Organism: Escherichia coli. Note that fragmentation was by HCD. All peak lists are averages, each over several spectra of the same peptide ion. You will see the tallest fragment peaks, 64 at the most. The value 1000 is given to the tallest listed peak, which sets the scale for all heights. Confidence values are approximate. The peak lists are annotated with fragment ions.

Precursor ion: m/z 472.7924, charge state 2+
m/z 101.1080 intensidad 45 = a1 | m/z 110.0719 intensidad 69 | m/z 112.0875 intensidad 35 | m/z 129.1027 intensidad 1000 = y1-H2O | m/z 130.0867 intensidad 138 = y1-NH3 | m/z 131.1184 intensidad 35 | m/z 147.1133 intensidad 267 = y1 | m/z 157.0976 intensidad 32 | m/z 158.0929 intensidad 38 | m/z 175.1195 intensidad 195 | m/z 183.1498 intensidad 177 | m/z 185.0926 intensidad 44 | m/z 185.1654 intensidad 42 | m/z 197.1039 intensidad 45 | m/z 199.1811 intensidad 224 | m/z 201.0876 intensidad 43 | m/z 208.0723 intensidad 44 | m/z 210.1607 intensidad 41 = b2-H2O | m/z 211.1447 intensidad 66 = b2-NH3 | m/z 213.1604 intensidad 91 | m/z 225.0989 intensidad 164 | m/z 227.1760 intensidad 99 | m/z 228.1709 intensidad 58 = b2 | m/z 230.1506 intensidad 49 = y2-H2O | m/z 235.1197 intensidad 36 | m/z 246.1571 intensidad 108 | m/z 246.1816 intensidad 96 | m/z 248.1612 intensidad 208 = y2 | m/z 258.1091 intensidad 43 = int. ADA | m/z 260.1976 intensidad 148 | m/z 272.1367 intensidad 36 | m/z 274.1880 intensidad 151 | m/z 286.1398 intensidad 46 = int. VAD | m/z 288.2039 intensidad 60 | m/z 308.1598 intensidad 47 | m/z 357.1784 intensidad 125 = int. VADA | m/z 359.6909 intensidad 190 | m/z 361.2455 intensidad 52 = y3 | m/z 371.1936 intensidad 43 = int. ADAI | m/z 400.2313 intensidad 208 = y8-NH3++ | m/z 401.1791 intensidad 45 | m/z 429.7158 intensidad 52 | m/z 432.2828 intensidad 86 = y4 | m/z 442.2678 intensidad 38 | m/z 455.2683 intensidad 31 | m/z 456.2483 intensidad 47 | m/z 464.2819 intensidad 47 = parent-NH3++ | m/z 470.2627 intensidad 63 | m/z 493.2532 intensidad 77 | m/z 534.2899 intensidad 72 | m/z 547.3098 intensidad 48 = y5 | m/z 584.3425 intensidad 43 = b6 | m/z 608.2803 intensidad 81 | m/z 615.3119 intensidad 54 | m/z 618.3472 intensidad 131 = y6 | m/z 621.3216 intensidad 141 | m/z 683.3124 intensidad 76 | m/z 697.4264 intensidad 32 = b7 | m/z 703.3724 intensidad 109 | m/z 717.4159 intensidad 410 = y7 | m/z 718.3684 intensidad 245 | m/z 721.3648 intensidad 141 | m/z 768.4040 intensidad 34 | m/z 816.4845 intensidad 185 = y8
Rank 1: KVVADAITK - near certain, 99%
Modified residues: none | Residues the ladder does not order: none